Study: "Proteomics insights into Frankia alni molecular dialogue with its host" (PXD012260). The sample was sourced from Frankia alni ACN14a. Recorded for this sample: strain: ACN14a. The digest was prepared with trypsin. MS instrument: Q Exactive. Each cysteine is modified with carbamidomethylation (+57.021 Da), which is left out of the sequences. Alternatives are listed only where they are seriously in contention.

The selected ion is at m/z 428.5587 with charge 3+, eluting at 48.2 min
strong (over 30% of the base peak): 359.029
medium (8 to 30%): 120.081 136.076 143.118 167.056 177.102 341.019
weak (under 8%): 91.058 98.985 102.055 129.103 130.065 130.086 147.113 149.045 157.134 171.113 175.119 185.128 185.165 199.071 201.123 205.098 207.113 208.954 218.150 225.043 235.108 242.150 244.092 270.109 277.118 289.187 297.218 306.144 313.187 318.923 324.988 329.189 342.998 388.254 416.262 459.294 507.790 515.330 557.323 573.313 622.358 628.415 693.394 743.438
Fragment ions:
y1	147.113
y2	218.150
y3	289.187
y4	388.254
y5	459.294
y6	622.358
y7	693.394
b2	205.098
y1-H2O	129.103
y1-NH3	130.086
y2-NH3	201.123
a2	177.102
a3	306.144
int. AVA	242.150
int. AVAA	313.187
imm E	102.055
imm F	120.081
imm Y	136.076
ID: GFESAVAYAVAAK 99%
Modifications: none
Precursor error: -1.2 ppm
Matched intensity: 30%
Bond coverage: 8 of 12
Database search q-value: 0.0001
From protein: ABC transporter substrate-binding protein (FRAAL2382, Q0RN61)
Protein positions: 67-79
Measured neutral mass: 1282.654 Da
Order taken from the database: G1-F2, E3-V6
Probable co-eluting peptide: LDLVGLAR (2+), giving y1 175.119, y4 416.262, y5 515.330, y6 628.415, y7 743.438